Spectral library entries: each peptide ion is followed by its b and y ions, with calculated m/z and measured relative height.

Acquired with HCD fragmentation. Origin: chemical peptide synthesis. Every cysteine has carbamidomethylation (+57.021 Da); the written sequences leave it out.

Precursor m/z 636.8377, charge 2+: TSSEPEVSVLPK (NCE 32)
BEGIN PEAKS
147.113 (0.05) [y(1)]
189.087 (0.47) [b(2)]
244.166 (0.45) [y(2)]
276.119 (0.08) [b(3)]
357.250 (0.20) [y(3)]
405.162 (0.08) [b(4)]
434.761 (0.75) [y(8)²⁺]
456.318 (0.04) [y(4)]
543.350 (0.17) [y(5)]
642.419 (0.14) [y(6)]
771.461 (0.09) [y(7)]
868.514 (1.00) [y(8)]
997.556 (0.06) [y(9)]
1084.589 (0.19) [y(10)]
1171.620 (0.02) [y(11)]
END PEAKS

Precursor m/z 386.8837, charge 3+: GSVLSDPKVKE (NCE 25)
BEGIN PEAKS
145.061 (0.10) [b(2)]
148.060 (0.07) [y(1)]
244.129 (0.04) [b(3)]
276.155 (0.04) [y(2)]
300.689 (1.00) [y(5)²⁺]
357.213 (0.02) [b(4)]
358.203 (0.03) [y(6)²⁺]
375.224 (0.04) [y(3)]
401.719 (0.17) [y(7)²⁺]
458.261 (0.57) [y(8)²⁺]
503.319 (0.04) [y(4)]
507.795 (0.15) [y(9)²⁺]
600.372 (0.20) [y(5)]
715.398 (0.04) [y(6)]
802.430 (0.14) [y(7)]
915.515 (0.02) [y(8)]
END PEAKS

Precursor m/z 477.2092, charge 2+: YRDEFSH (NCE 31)
BEGIN PEAKS
156.077 (1.00) [y(1)]
243.109 (0.18) [y(2)]
320.172 (0.05) [b(2)]
390.177 (0.03) [y(3)]
435.199 (0.08) [b(3)]
519.220 (0.03) [y(4)]
564.241 (0.34) [b(4)]
634.247 (0.05) [y(5)]
711.310 (0.24) [b(5)]
798.342 (0.45) [b(6)]
END PEAKS

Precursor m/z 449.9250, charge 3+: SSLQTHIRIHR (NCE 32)
BEGIN PEAKS
175.071 (0.12) [b(2)]
175.119 (0.30) [y(1)]
291.185 (0.02) [y(4)²⁺]
312.178 (0.02) [y(2)]
347.727 (0.04) [y(5)²⁺]
416.257 (0.12) [y(6)²⁺]
425.262 (0.04) [y(3)]
466.780 (0.54) [y(7)²⁺]
530.810 (1.00) [y(8)²⁺]
587.352 (0.74) [y(9)²⁺]
630.868 (0.24) [y(10)²⁺]
END PEAKS

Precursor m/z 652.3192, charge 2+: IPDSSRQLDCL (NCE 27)
BEGIN PEAKS
211.144 (0.05) [b(2)]
292.133 (0.16) [y(2)]
326.171 (0.03) [b(3)]
407.159 (0.04) [y(3)]
506.757 (0.04) [b(9)²⁺]
586.772 (0.16) [b(10)²⁺]
595.777 (1.00) [y(10)²⁺]
656.336 (0.02) [b(6)]
784.395 (0.04) [b(7)]
804.403 (0.02) [y(6)]
891.435 (0.04) [y(7)]
897.479 (0.06) [b(8)]
978.467 (0.09) [y(8)]
1012.506 (0.10) [b(9)]
1093.494 (0.20) [y(9)]
1190.547 (0.21) [y(10)]
END PEAKS